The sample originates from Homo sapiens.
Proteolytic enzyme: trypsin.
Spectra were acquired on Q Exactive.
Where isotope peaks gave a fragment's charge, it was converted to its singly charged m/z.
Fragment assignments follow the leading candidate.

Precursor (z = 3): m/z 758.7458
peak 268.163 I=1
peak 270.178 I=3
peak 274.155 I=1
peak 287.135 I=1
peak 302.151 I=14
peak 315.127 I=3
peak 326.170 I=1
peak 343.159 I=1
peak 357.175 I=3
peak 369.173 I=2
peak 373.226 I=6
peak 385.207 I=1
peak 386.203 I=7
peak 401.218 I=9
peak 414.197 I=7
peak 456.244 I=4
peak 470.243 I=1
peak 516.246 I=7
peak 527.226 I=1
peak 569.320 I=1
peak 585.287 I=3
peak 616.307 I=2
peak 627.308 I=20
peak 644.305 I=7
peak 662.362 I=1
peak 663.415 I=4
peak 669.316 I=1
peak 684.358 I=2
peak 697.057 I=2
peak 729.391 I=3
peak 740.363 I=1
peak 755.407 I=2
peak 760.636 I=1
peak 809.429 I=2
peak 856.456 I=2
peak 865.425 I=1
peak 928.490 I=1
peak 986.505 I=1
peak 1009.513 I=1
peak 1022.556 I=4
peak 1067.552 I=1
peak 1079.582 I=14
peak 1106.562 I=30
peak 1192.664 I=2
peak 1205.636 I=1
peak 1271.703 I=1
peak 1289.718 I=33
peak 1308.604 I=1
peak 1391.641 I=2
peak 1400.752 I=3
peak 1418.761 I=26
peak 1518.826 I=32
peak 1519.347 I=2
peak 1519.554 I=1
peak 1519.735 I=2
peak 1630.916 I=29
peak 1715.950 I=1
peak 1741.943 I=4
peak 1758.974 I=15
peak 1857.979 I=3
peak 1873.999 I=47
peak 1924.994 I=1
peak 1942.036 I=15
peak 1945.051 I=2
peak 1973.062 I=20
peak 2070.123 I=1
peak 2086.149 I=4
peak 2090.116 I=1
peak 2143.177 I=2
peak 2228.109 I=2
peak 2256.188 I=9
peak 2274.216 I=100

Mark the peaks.
268.163 → internal-PLG
270.178 → internal-GLV
274.155 → a3
287.135 → y2-NH3
302.151 → b3
326.170 → internal-VEP
343.159 → internal-VDQ
357.175 → internal-DQL
373.226 → a4
385.207 → internal-GLVD
401.218 → b4
456.244 → internal-LVDQ
516.246 → b5
616.307 → a6
627.308 → y5
644.305 → b6
740.363 → b7-NH3
755.407 → y6
856.456 → b8
928.490 → y17-H2O++
1022.556 → y9
1079.582 → y10
1192.664 → y11
1271.703 → y12-H2O
1289.718 → y12
1400.752 → y13-H2O
1418.761 → y13
1630.916 → y15
1741.943 → y16-NH3
1758.974 → y16
1873.999 → y17
1973.062 → y18
2086.149 → y19
2143.177 → y20
2274.216 → parent

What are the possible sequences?
MGLVDQLVEPLGPGLKPPEER
Chance of being right: 0.99

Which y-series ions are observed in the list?
y5, y6, y9, y10, y11, y12, y13, y15, y16, y17, y18, y19 and y20.

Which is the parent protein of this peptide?
Trifunctional enzyme subunit alpha, mitochondrial (HADHA, P40939), residues 215 to 235.

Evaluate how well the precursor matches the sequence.
m/z calculated: 758.7436. Resulting error: +2.9 ppm.

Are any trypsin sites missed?
Missed sites: 0.